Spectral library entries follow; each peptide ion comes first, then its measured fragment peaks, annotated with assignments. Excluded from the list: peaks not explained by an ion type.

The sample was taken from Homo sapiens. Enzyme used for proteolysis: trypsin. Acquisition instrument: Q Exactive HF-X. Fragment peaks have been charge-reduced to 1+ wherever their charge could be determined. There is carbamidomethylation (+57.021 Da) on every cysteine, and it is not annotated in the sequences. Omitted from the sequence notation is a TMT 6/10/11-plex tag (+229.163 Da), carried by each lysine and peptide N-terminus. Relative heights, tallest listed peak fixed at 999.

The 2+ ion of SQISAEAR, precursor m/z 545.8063
101.071, 42 <immonium Q>
102.055, 21 <immonium E>
112.087, 65 <immonium R-NH3>
157.109, 19 <y1-H2O>
158.092, 130 <y1-NH3>
175.119, 470 <y1>
229.130, 40 <y2-NH3>
230.170, 228 <whole tag>
246.156, 15 <y2>
317.202, 27 <b1>
357.188, 15 <y3-H2O>
536.800, 29 <precursor-H2O(2+)>
774.412, 31 <y7>
845.458, 55 <b6>
1090.605, 999 <precursor>
Probability: 98%